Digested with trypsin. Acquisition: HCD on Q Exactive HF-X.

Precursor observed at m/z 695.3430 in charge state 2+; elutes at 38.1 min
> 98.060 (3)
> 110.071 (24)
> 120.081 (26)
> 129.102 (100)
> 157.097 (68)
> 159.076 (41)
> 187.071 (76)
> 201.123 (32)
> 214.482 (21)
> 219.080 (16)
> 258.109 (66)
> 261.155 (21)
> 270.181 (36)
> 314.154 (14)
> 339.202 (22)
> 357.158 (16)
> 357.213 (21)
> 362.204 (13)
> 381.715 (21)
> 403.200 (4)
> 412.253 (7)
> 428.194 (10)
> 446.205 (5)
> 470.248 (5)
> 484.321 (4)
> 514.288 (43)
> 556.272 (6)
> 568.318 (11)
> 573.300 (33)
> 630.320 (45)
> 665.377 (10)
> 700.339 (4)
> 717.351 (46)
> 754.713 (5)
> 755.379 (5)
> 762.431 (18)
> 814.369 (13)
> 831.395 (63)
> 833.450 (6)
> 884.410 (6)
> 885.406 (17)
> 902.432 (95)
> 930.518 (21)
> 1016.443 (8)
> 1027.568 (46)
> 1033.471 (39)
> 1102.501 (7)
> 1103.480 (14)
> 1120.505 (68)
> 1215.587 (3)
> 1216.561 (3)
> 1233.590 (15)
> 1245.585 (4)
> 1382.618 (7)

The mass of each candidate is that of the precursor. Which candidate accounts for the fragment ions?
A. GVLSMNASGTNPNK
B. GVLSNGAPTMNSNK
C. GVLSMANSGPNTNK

C

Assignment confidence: 0.99
Assigned peaks: 261.155: y2 +NK | 362.204: y3 +T | 573.300: y5 +PN | 630.320: y6 +G | 717.351: y7 +S | 831.395: y8 +N | 902.432: y9 +A | 1033.471: y10 +M | 1120.505: y11 +S | 1233.590: y12 +L | 157.097: b2 +GV | 270.181: b3 +L | 357.213: b4 +S | 556.272: y5-17 | 814.369: y8-17 | 885.406: y9-17 | 1016.443: y10-17 | 1102.501: y11-18 | 1103.480: y11-17 | 1215.587: y12-18 | 1216.561: y12-17 | 339.202: b4-18 | 470.248: b5-18 | 129.102: a2 | 201.123: internal LS | 219.080: internal SM | 403.200: internal LSMA
Probable second peptide in the scan: DAALFSGDDLKHAHHHPPAPPPAAGPR, charge 4, m/z 695.60; its peaks: 187.071: b2 | 258.109: b3 | 568.318: y6 | 665.377: y7 | 930.518: y10 | 1027.568: y11